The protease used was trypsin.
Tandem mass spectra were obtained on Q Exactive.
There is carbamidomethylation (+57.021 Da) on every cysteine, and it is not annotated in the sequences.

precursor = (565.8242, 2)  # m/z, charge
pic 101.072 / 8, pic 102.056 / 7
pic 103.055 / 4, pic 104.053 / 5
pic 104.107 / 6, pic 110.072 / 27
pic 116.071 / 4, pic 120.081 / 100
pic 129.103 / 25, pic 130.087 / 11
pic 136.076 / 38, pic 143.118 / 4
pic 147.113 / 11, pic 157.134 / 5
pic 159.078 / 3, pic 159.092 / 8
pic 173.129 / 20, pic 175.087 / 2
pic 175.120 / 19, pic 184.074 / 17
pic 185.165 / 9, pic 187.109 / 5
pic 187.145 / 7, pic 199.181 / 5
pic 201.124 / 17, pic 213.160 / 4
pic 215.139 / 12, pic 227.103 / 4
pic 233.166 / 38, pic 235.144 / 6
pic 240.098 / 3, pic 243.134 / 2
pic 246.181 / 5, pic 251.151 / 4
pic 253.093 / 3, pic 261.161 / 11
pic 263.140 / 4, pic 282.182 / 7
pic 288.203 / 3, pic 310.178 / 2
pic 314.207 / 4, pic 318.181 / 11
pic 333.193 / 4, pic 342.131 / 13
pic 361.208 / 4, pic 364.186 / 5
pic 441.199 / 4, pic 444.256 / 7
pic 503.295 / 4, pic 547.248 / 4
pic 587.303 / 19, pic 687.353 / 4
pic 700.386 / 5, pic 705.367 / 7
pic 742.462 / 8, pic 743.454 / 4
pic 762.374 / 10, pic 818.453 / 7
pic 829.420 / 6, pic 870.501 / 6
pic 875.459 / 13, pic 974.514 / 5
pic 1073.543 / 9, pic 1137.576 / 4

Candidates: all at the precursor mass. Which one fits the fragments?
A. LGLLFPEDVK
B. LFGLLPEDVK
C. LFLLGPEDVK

Which one? B, LFGLLPEDVK. Match counts for b and y ions: 4 for A, 8 for B and 6 for C.

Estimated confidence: firm, 99%
Identified fragments: 120.081 imm F; 233.166 a2; 129.103 y1-18; 587.303 y5; 342.131 int PED; 130.087 y1-17; 147.113 y1; 261.161 b2; 318.181 b3; 102.056 imm E; 870.501 y8; 700.386 y6; 246.181 y2; 441.199 int PEDV; 361.208 y3